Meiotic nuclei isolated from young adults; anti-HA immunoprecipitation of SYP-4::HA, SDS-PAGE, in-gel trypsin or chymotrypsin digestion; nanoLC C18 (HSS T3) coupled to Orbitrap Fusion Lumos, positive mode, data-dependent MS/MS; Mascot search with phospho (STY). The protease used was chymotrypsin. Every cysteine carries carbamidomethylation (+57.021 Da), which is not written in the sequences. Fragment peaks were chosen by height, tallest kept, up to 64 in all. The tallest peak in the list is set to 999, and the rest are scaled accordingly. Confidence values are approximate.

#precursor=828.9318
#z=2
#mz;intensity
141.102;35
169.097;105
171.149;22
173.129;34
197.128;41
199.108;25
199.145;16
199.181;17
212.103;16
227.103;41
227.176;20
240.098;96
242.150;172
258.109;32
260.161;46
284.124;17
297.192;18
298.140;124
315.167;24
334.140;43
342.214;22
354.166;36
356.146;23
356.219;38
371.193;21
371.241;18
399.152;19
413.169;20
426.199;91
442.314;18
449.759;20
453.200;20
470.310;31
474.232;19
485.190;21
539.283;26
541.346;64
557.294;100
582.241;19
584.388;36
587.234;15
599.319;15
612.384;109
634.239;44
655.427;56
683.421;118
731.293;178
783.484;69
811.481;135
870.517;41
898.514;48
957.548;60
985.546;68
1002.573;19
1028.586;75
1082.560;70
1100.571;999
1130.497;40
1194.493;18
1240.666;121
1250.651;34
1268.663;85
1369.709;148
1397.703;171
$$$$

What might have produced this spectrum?
1) RLTVAAAQSSDPAEQL (confidence 99%)

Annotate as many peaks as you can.
141.102 (internal PA-CO); 169.097 (internal PA); 240.098 (internal EQ-H2O); 242.150 (y2-H2O); 258.109 (internal EQ); 260.161 (y2); 284.124 (internal DPA); 298.140 (internal PAE); 371.193 (y3-H2O); 371.241 (b3); 413.169 (internal DPAE); 426.199 (internal PAEQ); 442.314 (a4); 449.759 (b9²⁺); 470.310 (b4); 539.283 (y5-H2O); 541.346 (b5); 557.294 (y5); 584.388 (a6); 599.319 (b12²⁺); 612.384 (b6); 655.427 (a7); 683.421 (b7); 783.484 (a8); 811.481 (b8); 870.517 (a9); 898.514 (b9); 957.548 (a10); 985.546 (b10); 1082.560 (b11-H2O); 1100.571 (b11); 1240.666 (a13); 1250.651 (b13-H2O); 1268.663 (b13); 1369.709 (a14); 1397.703 (b14)

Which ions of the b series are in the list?
b3, b4, b5, b6, b7, b8, b9, b10, b11, b12, b13 and b14.

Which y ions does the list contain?
y2 and y5.

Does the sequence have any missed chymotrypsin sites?
Count: 1. Location: after L2.

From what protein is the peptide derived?
Importin subunit alpha-3 (ima-3, Q19969), residues 68 to 83.